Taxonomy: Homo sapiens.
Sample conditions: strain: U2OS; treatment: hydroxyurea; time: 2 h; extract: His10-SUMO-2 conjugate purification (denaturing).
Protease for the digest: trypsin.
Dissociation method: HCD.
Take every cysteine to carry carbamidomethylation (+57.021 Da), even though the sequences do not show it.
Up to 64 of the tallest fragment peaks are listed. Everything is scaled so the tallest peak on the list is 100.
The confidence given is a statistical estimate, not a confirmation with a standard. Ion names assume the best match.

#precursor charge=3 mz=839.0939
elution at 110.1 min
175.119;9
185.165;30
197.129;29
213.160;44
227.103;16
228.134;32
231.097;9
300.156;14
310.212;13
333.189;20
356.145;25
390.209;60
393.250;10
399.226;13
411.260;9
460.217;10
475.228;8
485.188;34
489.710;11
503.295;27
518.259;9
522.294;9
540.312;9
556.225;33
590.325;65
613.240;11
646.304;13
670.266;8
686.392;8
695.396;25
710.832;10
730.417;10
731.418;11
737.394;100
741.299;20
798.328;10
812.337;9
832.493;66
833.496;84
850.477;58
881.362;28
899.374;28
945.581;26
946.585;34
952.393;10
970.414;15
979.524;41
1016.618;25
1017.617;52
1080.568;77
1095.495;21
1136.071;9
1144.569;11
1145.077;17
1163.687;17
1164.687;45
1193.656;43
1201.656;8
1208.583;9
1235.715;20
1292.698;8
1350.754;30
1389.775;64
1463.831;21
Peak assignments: 175.119 is y1, 333.189 is y3, 390.209 is y4, 503.295 is y5, 590.325 is y6, 737.394 is y7, 850.477 is y8, 979.524 is y9, 1080.568 is y10, 1193.656 is y11, 1389.775 is y13, 695.396 is y13 2+, 1144.569 is y23 2+, 228.134 is b2, 686.392 is y13-H2O 2+, 1136.071 is y23-NH3 2+, 310.212 is int(PVI), 356.145 is int(PEE), 411.260 is int(TPVI), 485.188 is int(PEEE), 556.225 is int(PEEEA), 1145.077 is y23 2+ 13C
Call: [Carbamyl]-LAPEEEAGGAGTPVITEIFSLGGTR
Est. probability: 99%
PTMs: carbamylation on the N-terminus
Chemical formula: C109H175N29O39
Calculated monoisotopic mass: 2514.2602 Da
Mass error: -0.1 ppm
Matched intensity: 47%
Bond coverage: 12 of 24
From protein: Methyl-CpG-binding domain protein 1 (MBD1, Q9UIS9)
Position in protein: 559-583
Order not shown by the fragments: L1-A2, P3-T12, P13-V14, G23-T24